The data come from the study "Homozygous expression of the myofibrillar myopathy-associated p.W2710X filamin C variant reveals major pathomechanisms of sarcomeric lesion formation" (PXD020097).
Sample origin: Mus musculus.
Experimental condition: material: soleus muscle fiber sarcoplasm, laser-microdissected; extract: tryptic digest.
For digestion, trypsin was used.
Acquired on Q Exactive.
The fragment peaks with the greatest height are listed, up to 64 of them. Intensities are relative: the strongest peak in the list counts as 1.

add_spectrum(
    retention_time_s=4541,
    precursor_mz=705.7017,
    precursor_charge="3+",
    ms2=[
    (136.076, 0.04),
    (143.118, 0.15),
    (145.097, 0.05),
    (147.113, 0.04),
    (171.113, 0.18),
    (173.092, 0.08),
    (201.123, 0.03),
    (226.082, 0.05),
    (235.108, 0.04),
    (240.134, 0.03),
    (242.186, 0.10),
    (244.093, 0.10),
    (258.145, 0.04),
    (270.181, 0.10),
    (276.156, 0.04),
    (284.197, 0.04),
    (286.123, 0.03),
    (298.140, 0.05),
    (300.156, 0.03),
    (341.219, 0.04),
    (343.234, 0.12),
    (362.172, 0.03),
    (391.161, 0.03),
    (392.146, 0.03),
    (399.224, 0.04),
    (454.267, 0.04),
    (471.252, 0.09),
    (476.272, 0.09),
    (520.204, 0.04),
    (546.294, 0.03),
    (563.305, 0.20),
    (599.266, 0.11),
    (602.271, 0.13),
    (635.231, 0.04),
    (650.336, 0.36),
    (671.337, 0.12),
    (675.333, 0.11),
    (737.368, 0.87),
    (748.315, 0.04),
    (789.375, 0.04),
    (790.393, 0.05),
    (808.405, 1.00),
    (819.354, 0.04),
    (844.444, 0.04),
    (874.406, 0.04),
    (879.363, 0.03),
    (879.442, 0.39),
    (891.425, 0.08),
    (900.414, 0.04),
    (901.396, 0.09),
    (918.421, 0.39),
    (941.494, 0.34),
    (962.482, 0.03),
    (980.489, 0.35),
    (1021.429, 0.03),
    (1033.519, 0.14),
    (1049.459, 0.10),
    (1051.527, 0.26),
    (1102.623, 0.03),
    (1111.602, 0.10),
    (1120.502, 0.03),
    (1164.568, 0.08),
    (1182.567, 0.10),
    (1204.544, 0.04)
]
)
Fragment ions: {"y1 +K": 147.113, "y3 +PV": 343.234, "y8": 844.444, "y9 +P": 941.494, "y9++": 471.252, "y11 +GL": 1111.602, "b2 +(+57.02)-VL": 270.181, "b3 +A": 341.219, "b6 +SNE": 671.337, "b8 +YG": 891.425, "y4-H2O": 454.267, "y17-NH3++": 879.442, "a2": 242.186, "IGL internal": 284.197, "PAE internal": 298.140, "PAETAE internal": 599.266, "Imm-Y": 136.076}
Leading candidate: (+57.02)-VLASNEYGIGLPAETAEPVK - 0.40